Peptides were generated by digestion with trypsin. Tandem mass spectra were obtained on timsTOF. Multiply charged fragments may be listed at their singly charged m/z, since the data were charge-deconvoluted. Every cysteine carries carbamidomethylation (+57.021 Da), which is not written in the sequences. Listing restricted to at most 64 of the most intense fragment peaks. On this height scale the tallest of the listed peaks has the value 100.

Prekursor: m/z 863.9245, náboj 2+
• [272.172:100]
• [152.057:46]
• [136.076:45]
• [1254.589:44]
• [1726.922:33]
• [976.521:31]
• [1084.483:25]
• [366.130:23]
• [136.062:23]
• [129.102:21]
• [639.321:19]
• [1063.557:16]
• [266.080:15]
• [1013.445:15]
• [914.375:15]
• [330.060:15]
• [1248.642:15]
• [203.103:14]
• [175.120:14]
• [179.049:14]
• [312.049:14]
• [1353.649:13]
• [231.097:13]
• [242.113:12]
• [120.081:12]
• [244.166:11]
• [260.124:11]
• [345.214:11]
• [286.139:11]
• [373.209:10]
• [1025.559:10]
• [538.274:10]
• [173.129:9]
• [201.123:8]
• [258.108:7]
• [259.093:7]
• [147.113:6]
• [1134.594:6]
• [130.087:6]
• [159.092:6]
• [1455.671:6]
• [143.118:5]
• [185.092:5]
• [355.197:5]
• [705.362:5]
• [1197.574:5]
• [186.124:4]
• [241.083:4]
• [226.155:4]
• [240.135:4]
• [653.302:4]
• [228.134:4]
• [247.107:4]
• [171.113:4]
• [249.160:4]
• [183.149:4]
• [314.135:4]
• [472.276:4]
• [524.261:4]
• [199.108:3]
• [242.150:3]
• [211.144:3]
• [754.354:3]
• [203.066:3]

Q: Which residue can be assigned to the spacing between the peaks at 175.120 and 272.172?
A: With a residue mass of 97.053, proline (P) matches the gap of 97.052.

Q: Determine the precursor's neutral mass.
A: Result 1725.834 Da; calc: (m/z − 1.00728) × 2.

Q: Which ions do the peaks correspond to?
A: 175.120 (y1), 272.172 (y2), 524.261 (y4), 653.302 (y5), 976.521 (y8), 1063.557 (y9), 1134.594 (y10), 1248.642 (y11), 203.066 (b2), 366.130 (b3), 1455.671 (b13), 705.362 (internal-PIIEHD), 136.076 (immonium Y)

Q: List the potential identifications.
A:
1. SDYINASPIIEHDPR, 0.99

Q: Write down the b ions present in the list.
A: b2, b3 and b13.

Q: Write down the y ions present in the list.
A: y1, y2, y4, y5, y8, y9, y10 and y11.

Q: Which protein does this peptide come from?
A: Receptor-type tyrosine-protein phosphatase-like N (Ptprn, Q60673), residues 762 to 776.